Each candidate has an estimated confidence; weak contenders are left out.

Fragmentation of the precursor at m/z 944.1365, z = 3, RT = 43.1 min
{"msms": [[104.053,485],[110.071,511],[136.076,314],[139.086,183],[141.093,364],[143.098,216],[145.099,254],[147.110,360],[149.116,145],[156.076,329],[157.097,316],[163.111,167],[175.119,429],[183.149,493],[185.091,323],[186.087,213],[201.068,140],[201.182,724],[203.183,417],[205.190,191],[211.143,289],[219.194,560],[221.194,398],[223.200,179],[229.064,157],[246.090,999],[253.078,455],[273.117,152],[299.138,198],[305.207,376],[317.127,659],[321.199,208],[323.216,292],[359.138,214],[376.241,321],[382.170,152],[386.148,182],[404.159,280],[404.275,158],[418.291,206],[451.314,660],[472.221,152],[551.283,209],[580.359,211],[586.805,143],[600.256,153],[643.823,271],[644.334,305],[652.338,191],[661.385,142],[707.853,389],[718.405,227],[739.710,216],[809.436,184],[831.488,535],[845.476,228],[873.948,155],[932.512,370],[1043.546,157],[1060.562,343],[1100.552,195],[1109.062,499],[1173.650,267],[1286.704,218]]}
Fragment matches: y1 = 451.314, y2 = 580.359, y4 = 845.476, y5 = 932.512, y6 = 1060.562, y7 = 1173.650, y11++ = 809.436, y12++ = 873.948, y17++ = 1109.062, b2 = 246.090, b3 = 317.127, b4 = 404.159, y6-NH3 = 1043.546, y17-NH3++ = 1100.552, b2-NH3 = 229.064, b4-H2O = 386.148, NAS internal = 273.117, Imm-M = 104.053, Imm-H = 110.071
Sequence: MNASPLPSNTAEAEMLLQSHQEK(+304.21)
Certainty: near certain
Modifications: an iTRAQ 8-plex tag on K23
Formula: C112[13C]7H196N33[15N]O41S2
Explained intensity: 34%
Backbone bonds with an ion: 12 of 22
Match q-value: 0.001
Precursor neutral mass: 2829.388 Da
Order not shown by the fragments: M1-N2, P5-L6, P7-A11, A13-L16, H20-Q21

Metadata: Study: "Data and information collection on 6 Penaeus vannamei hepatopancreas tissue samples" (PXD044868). organism=Penaeus vannamei. Cleaved with trypsin. Instrument of acquisition: Q Exactive HF.